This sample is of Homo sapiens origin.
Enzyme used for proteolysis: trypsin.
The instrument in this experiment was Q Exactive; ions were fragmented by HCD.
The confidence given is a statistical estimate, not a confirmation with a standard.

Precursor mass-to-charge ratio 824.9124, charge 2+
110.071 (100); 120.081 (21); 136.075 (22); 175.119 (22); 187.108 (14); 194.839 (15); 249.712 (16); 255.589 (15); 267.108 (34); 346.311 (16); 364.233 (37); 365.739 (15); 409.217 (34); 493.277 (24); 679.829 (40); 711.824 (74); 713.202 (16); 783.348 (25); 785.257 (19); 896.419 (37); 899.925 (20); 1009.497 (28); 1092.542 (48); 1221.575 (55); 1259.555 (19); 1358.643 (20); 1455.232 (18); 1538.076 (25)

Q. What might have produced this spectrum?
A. LLHEM[Oxidation]ILVC[Carbamidomethyl]DAYR (99%)

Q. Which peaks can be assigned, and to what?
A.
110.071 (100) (immonium H); 120.081 (21) (none); 136.075 (22) (immonium Y); 175.119 (22) (y1); 187.108 (14) (none); 194.839 (15) (none); 249.712 (16) (none); 255.589 (15) (none); 267.108 (34) (HE internal); 346.311 (16) (none); 364.233 (37) (b3); 365.739 (15) (none); 409.217 (34) (y3); 493.277 (24) (b4); 679.829 (40) (y11-CH4SO²⁺); 711.824 (74) (y11²⁺); 713.202 (16) (none); 783.348 (25) (y6); 785.257 (19) (none); 896.419 (37) (y7); 899.925 (20) (none); 1009.497 (28) (y8); 1092.542 (48) (y9-CH4SO); 1221.575 (55) (none); 1259.555 (19) (none); 1358.643 (20) (y11-CH4SO); 1455.232 (18) (none); 1538.076 (25) (none)

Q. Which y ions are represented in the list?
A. y1, y3, y6, y7, y8 and y11.

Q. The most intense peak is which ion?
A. At m/z 110.071 the ion is immonium H, which denotes the immonium ion of histidine.

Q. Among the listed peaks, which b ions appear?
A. b3 and b4.

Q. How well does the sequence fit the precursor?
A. The mass error is -0.6 ppm, as the calculated m/z is 824.9129.